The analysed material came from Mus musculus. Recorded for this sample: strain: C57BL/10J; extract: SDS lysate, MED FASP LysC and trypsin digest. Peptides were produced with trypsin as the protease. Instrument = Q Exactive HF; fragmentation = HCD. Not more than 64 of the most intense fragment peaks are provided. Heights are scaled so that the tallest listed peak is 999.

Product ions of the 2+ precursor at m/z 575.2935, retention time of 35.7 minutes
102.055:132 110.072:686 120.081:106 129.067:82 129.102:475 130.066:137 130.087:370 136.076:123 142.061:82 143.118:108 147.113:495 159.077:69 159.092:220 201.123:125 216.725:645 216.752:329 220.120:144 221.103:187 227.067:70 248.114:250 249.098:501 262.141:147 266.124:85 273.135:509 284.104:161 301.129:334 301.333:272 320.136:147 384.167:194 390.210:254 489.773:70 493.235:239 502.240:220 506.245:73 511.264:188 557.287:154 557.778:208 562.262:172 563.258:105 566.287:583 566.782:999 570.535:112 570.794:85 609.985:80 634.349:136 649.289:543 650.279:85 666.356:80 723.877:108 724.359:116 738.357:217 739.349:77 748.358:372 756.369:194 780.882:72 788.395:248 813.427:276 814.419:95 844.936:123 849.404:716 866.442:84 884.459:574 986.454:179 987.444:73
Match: QHAFRTFDK [almost certain]
Molecular formula: C52H76N16O14
Theoretical neutral mass: 1148.5727 Da
Precursor mass error: -0.2 ppm
Backbone bonds with an ion: 6 of 8
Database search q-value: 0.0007
Precursor neutral mass: 1148.572 Da
Specificity: one end was not made by the enzyme
Order taken from the database: R5-F7
Peaks accounted for: 147.113 (y1), 262.141 (y2), 666.356 (y5), 813.427 (y6), 884.459 (y7), 511.264 (y8++), 266.124 (b2), 502.240 (b8++), 129.102 (y1-H2O), 130.087 (y1-NH3), 248.114 (b2-H2O), 249.098 (b2-NH3), 320.136 (b3-NH3), 724.359 (b6-NH3), 986.454 (b8-NH3), 566.287 (precursor-H2O++), 566.782 (precursor-NH3++), 110.072 (immonium H), 120.081 (immonium F)